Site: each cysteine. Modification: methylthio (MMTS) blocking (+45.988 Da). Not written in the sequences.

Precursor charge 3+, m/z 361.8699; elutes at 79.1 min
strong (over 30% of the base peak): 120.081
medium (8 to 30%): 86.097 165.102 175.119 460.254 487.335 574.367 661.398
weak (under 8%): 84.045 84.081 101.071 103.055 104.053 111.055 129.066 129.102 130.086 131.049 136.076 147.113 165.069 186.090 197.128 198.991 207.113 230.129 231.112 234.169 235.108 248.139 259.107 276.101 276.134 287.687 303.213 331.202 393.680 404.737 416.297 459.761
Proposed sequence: FQFSSALKR
Assignment confidence: 99%
Error: +0.5 ppm; Explained intensity: 78%; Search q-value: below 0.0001; Source protein: Endoplasmic reticulum transmembrane helix translocase (SPF1, P39986); Residues: 580-588; Taxon: Saccharomyces cerevisiae; Precursor neutral mass: 1082.588 Da
Fragment matches: 84.045: immonium Q-NH3, 84.081: immonium K-NH3, 86.097: immonium L/I, 101.071: immonium Q, 120.081: immonium F, 175.119: y1, 207.113: int FS-CO, 235.108: int FS, 248.139: a2, 259.107: b2-NH3, 276.134: b2, 287.687: y5++, 303.213: y2, 331.202: y6++, 404.737: y7++, 416.297: y3, 459.761: y8-H2O++, 460.254: y8-NH3++, 487.335: y4, 574.367: y5, 661.398: y6

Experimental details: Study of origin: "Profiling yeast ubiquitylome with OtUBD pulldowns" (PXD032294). Material from Saccharomyces cerevisiae was analysed. Conditions of this sample: material: whole cell lysate, affinity pulldown eluate; medium: YPD; time: mid-exponential phase. Protease used: trypsin. The spectra were recorded on Q Exactive.